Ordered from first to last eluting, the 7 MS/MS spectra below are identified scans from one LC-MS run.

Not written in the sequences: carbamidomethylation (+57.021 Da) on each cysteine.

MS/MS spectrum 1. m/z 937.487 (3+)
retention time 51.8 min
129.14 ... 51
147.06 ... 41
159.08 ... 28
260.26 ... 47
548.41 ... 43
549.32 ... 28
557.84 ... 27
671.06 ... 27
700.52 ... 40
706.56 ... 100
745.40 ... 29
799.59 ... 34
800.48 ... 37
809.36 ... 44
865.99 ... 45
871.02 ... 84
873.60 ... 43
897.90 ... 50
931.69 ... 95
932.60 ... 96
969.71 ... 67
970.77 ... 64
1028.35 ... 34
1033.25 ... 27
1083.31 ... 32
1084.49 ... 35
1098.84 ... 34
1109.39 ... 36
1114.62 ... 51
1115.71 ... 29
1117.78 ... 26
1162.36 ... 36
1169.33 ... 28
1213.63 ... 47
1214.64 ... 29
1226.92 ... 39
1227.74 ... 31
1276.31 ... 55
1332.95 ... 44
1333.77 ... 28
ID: AEAQAQRAQEEQAWVQLKEQEVLK
Posterior probability: 0.99
Intensity explained: 65%
Identified fragments:
129.14 ... 51 [y1-H2O]
147.06 ... 41 [y1]
159.08 ... 28 [imm W]
260.26 ... 47 [y2]
548.41 ... 43 [unknown]
549.32 ... 28 [unknown]
557.84 ... 27 [y9(2+)]
671.06 ... 27 [b12(2+)]
700.52 ... 40 [y11(2+)]
706.56 ... 100 [b13(2+)]
745.40 ... 29 [y6]
799.59 ... 34 [b14(2+)]
800.48 ... 37 [unknown]
809.36 ... 44 [unknown]
865.99 ... 45 [unknown]
871.02 ... 84 [y22(3+)]
873.60 ... 43 [y7]
897.90 ... 50 [unknown]
931.69 ... 95 [prec-H2O(3+)]
932.60 ... 96 [unknown]
969.71 ... 67 [b17(2+)]
970.77 ... 64 [unknown]
1028.35 ... 34 [y17(2+)]
1033.25 ... 27 [b18(2+)]
1083.31 ... 32 [b10]
1084.49 ... 35 [unknown]
1098.84 ... 34 [unknown]
1109.39 ... 36 [unknown]
1114.62 ... 51 [y9]
1115.71 ... 29 [y9 13C]
1117.78 ... 26 [unknown]
1162.36 ... 36 [b20(2+)]
1169.33 ... 28 [unknown]
1213.63 ... 47 [y10]
1214.64 ... 29 [y10 13C]
1226.92 ... 39 [b21(2+)]
1227.74 ... 31 [unknown]
1276.31 ... 55 [b22(2+)]
1332.95 ... 44 [b23(2+)]
1333.77 ... 28 [unknown]

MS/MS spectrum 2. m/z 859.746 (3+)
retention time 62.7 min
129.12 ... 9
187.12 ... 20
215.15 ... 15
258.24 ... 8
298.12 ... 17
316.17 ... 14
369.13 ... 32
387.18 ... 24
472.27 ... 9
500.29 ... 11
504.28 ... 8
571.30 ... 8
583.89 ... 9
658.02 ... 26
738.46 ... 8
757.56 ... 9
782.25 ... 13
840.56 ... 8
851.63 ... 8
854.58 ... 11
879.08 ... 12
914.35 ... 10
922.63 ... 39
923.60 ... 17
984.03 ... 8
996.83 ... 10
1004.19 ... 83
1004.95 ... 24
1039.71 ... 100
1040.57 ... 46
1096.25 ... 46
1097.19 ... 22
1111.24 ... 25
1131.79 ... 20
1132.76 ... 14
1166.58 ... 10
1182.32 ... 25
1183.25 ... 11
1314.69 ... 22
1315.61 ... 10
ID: DVTALAYSQDAYLKGNEAYSGNAR
Posterior probability: 0.90
Intensity explained: 63%
Identified fragments:
129.12 ... 9 [unknown]
187.12 ... 20 [a2]
215.15 ... 15 [b2]
258.24 ... 8 [unknown]
298.12 ... 17 [b3-H2O]
316.17 ... 14 [b3]
369.13 ... 32 [b4-H2O]
387.18 ... 24 [b4]
472.27 ... 9 [a5]
500.29 ... 11 [b5]
504.28 ... 8 [y5]
571.30 ... 8 [b6]
583.89 ... 9 [y11(2+)]
658.02 ... 26 [unknown]
738.46 ... 8 [y7]
757.56 ... 9 [y14(2+)]
782.25 ... 13 [unknown]
840.56 ... 8 [unknown]
851.63 ... 8 [unknown]
854.58 ... 11 [unknown]
879.08 ... 12 [y16(2+)]
914.35 ... 10 [unknown]
922.63 ... 39 [y17(2+)]
923.60 ... 17 [unknown]
984.03 ... 8 [unknown]
996.83 ... 10 [unknown]
1004.19 ... 83 [y18(2+)]
1004.95 ... 24 [unknown]
1039.71 ... 100 [y19(2+)]
1040.57 ... 46 [unknown]
1096.25 ... 46 [y20(2+)]
1097.19 ... 22 [unknown]
1111.24 ... 25 [unknown]
1131.79 ... 20 [y21(2+)]
1132.76 ... 14 [unknown]
1166.58 ... 10 [y11]
1182.32 ... 25 [y22(2+)]
1183.25 ... 11 [unknown]
1314.69 ... 22 [unknown]
1315.61 ... 10 [unknown]

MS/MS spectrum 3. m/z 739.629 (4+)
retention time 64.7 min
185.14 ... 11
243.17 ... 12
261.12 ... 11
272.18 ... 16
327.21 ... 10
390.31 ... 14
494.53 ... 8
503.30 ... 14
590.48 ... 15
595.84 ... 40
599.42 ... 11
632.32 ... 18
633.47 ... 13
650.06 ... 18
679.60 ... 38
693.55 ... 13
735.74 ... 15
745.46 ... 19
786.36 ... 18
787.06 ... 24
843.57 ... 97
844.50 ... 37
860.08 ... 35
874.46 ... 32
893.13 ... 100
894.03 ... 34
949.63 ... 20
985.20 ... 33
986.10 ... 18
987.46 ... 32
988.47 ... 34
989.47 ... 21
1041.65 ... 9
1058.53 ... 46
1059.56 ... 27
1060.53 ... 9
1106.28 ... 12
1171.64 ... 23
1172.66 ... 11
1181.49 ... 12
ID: KSQESHISNSVTSGENVIAIELELENK
Posterior probability: 0.99
Intensity explained: 66%
Identified fragments:
185.14 ... 11 [unknown]
243.17 ... 12 [y2-H2O]
261.12 ... 11 [y2]
272.18 ... 16 [unknown]
327.21 ... 10 [b3-NH3]
390.31 ... 14 [y3]
494.53 ... 8 [y8(2+)]
503.30 ... 14 [y4]
590.48 ... 15 [unknown]
595.84 ... 40 [b17(3+)]
599.42 ... 11 [b11(2+)]
632.32 ... 18 [y5]
633.47 ... 13 [unknown]
650.06 ... 18 [b12(2+)]
679.60 ... 38 [unknown]
693.55 ... 13 [b13(2+)]
735.74 ... 15 [unknown]
745.46 ... 19 [y6]
786.36 ... 18 [b15(2+) or y14(2+)]
787.06 ... 24 [unknown]
843.57 ... 97 [b16(2+)]
844.50 ... 37 [unknown]
860.08 ... 35 [unknown]
874.46 ... 32 [y7]
893.13 ... 100 [b17(2+)]
894.03 ... 34 [unknown]
949.63 ... 20 [b18(2+)]
985.20 ... 33 [b19(2+)]
986.10 ... 18 [unknown]
987.46 ... 32 [y8]
988.47 ... 34 [unknown]
989.47 ... 21 [unknown]
1041.65 ... 9 [b20(2+)]
1058.53 ... 46 [y9]
1059.56 ... 27 [y9 13C]
1060.53 ... 9 [unknown]
1106.28 ... 12 [b21(2+)]
1171.64 ... 23 [y10]
1172.66 ... 11 [y10 13C]
1181.49 ... 12 [unknown]

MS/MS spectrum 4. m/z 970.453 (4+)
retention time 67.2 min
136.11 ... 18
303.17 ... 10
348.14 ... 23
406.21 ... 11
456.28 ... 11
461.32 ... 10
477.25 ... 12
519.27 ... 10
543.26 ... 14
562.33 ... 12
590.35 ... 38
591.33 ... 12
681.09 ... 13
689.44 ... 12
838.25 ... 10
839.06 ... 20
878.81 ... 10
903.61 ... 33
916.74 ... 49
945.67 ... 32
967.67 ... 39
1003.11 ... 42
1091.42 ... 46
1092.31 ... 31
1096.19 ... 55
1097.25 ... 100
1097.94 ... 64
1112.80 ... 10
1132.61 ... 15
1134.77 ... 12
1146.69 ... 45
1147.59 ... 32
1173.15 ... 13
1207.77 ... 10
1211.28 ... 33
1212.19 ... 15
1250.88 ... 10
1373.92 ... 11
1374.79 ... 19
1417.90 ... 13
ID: ALYLEPSDGVSPTQETGEAQSQDDERSALDVASEQR
Posterior probability: 0.90
Intensity explained: 63%
Identified fragments:
136.11 ... 18 [imm Y]
303.17 ... 10 [y2]
348.14 ... 23 [b3]
406.21 ... 11 [unknown]
456.28 ... 11 [unknown]
461.32 ... 10 [b4]
477.25 ... 12 [unknown]
519.27 ... 10 [y4]
543.26 ... 14 [unknown]
562.33 ... 12 [a5]
590.35 ... 38 [y5 or b5]
591.33 ... 12 [unknown]
681.09 ... 13 [y12(2+)]
689.44 ... 12 [y6]
838.25 ... 10 [unknown]
839.06 ... 20 [unknown]
878.81 ... 10 [unknown]
903.61 ... 33 [y16(2+)]
916.74 ... 49 [y25(3+)]
945.67 ... 32 [y26(3+)]
967.67 ... 39 [y17(2+)]
1003.11 ... 42 [y18(2+)]
1091.42 ... 46 [unknown]
1092.31 ... 31 [unknown]
1096.19 ... 55 [y20(2+)]
1097.25 ... 100 [y31(3+)]
1097.94 ... 64 [unknown]
1112.80 ... 10 [unknown]
1132.61 ... 15 [b11]
1134.77 ... 12 [unknown]
1146.69 ... 45 [y21(2+)]
1147.59 ... 32 [unknown]
1173.15 ... 13 [unknown]
1207.77 ... 10 [unknown]
1211.28 ... 33 [y22(2+)]
1212.19 ... 15 [unknown]
1250.88 ... 10 [unknown]
1373.92 ... 11 [y25(2+)]
1374.79 ... 19 [unknown]
1417.90 ... 13 [y26(2+)]

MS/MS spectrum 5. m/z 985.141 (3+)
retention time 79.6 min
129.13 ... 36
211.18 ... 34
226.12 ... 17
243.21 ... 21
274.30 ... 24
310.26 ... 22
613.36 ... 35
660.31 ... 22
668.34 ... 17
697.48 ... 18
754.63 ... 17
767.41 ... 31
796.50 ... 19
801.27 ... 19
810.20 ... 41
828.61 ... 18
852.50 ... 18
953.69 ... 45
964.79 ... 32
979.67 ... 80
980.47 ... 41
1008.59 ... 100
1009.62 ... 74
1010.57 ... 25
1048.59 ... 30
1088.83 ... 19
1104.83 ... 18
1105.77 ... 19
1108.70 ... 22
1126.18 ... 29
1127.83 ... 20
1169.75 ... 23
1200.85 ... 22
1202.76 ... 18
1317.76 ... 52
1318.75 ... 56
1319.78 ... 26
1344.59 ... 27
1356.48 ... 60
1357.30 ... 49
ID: KNPFEESSEPWDSSMNLFSKPIEVR
Posterior probability: 0.90
Intensity explained: 28%
Identified fragments:
129.13 ... 36 [unknown]
211.18 ... 34 [unknown]
226.12 ... 17 [b2-NH3]
243.21 ... 21 [b2]
274.30 ... 24 [y2]
310.26 ... 22 [unknown]
613.36 ... 35 [y5]
660.31 ... 22 [unknown]
668.34 ... 17 [unknown]
697.48 ... 18 [unknown]
754.63 ... 17 [y13(2+)]
767.41 ... 31 [b13(2+)]
796.50 ... 19 [unknown]
801.27 ... 19 [unknown]
810.20 ... 41 [unknown]
828.61 ... 18 [y7]
852.50 ... 18 [unknown]
953.69 ... 45 [y16(2+)]
964.79 ... 32 [unknown]
979.67 ... 80 [unknown]
980.47 ... 41 [unknown]
1008.59 ... 100 [unknown]
1009.62 ... 74 [unknown]
1010.57 ... 25 [unknown]
1048.59 ... 30 [b9]
1088.83 ... 19 [y9]
1104.83 ... 18 [unknown]
1105.77 ... 19 [unknown]
1108.70 ... 22 [unknown]
1126.18 ... 29 [unknown]
1127.83 ... 20 [unknown]
1169.75 ... 23 [y20(2+)]
1200.85 ... 22 [unknown]
1202.76 ... 18 [y10]
1317.76 ... 52 [unknown]
1318.75 ... 56 [unknown]
1319.78 ... 26 [unknown]
1344.59 ... 27 [unknown]
1356.48 ... 60 [y23(2+)]
1357.30 ... 49 [unknown]

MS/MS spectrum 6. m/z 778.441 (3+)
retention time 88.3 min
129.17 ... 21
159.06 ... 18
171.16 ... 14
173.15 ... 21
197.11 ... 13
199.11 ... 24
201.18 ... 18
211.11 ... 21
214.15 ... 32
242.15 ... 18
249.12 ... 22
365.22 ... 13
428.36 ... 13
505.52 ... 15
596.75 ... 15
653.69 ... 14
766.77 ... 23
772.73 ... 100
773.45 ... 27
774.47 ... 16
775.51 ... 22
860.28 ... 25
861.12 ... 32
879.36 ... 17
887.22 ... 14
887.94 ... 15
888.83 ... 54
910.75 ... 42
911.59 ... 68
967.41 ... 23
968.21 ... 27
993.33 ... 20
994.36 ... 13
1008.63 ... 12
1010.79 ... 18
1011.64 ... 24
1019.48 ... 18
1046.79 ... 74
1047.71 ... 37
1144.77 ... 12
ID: QIASLTGLVQSALFKGPITSSSK
Posterior probability: 0.90
Intensity explained: 35%
Identified fragments:
129.17 ... 21 [y1-H2O]
159.06 ... 18 [unknown]
171.16 ... 14 [unknown]
173.15 ... 21 [unknown]
197.11 ... 13 [unknown]
199.11 ... 24 [unknown]
201.18 ... 18 [unknown]
211.11 ... 21 [unknown]
214.15 ... 32 [a2]
242.15 ... 18 [b2]
249.12 ... 22 [unknown]
365.22 ... 13 [unknown]
428.36 ... 13 [unknown]
505.52 ... 15 [unknown]
596.75 ... 15 [unknown]
653.69 ... 14 [unknown]
766.77 ... 23 [unknown]
772.73 ... 100 [prec-H2O(3+)]
773.45 ... 27 [unknown]
774.47 ... 16 [unknown]
775.51 ... 22 [y15(2+)]
860.28 ... 25 [unknown]
861.12 ... 32 [unknown]
879.36 ... 17 [unknown]
887.22 ... 14 [unknown]
887.94 ... 15 [unknown]
888.83 ... 54 [unknown]
910.75 ... 42 [y18(2+)]
911.59 ... 68 [unknown]
967.41 ... 23 [y19(2+)]
968.21 ... 27 [unknown]
993.33 ... 20 [unknown]
994.36 ... 13 [unknown]
1008.63 ... 12 [unknown]
1010.79 ... 18 [unknown]
1011.64 ... 24 [b10]
1019.48 ... 18 [unknown]
1046.79 ... 74 [y21(2+)]
1047.71 ... 37 [unknown]
1144.77 ... 12 [unknown]

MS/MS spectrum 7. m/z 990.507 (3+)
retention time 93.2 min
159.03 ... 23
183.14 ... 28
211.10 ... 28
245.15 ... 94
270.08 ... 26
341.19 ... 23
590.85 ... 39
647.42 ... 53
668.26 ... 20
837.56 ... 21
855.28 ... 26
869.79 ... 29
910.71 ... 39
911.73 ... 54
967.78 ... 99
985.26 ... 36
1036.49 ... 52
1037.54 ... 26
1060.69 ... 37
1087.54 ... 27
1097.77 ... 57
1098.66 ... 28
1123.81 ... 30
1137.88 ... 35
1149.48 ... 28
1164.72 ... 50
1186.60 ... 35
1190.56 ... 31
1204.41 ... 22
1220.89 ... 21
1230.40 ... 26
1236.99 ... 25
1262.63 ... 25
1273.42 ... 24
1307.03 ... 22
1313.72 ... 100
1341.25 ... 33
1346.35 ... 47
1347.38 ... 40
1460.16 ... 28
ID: KRNETSVIDHIGEDLLIWFSGPGEEK
Posterior probability: 0.90
Intensity explained: 26%
Identified fragments:
159.03 ... 23 [imm W]
183.14 ... 28 [unknown]
211.10 ... 28 [unknown]
245.15 ... 94 [unknown]
270.08 ... 26 [unknown]
341.19 ... 23 [unknown]
590.85 ... 39 [b10(2+)]
647.42 ... 53 [b11(2+)]
668.26 ... 20 [unknown]
837.56 ... 21 [unknown]
855.28 ... 26 [unknown]
869.79 ... 29 [unknown]
910.71 ... 39 [unknown]
911.73 ... 54 [unknown]
967.78 ... 99 [b17(2+)]
985.26 ... 36 [unknown]
1036.49 ... 52 [y9]
1037.54 ... 26 [y9 13C]
1060.69 ... 37 [b18(2+)]
1087.54 ... 27 [unknown]
1097.77 ... 57 [unknown]
1098.66 ... 28 [unknown]
1123.81 ... 30 [unknown]
1137.88 ... 35 [unknown]
1149.48 ... 28 [y10]
1164.72 ... 50 [unknown]
1186.60 ... 35 [unknown]
1190.56 ... 31 [unknown]
1204.41 ... 22 [unknown]
1220.89 ... 21 [unknown]
1230.40 ... 26 [unknown]
1236.99 ... 25 [unknown]
1262.63 ... 25 [y11]
1273.42 ... 24 [unknown]
1307.03 ... 22 [unknown]
1313.72 ... 100 [unknown]
1341.25 ... 33 [unknown]
1346.35 ... 47 [unknown]
1347.38 ... 40 [unknown]
1460.16 ... 28 [unknown]

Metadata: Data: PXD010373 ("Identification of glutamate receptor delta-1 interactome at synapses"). Species sampled: Mus musculus. The sample: strain: Swiss; material: brain synaptic membrane fraction; time: postnatal day 15; extract: immunoprecipitation, on-bead tryptic digest. Digested with trypsin. Note that the data were acquired on Orbitrap Fusion Lumos with HCD fragmentation. Fragment tolerance: 0.5 m/z.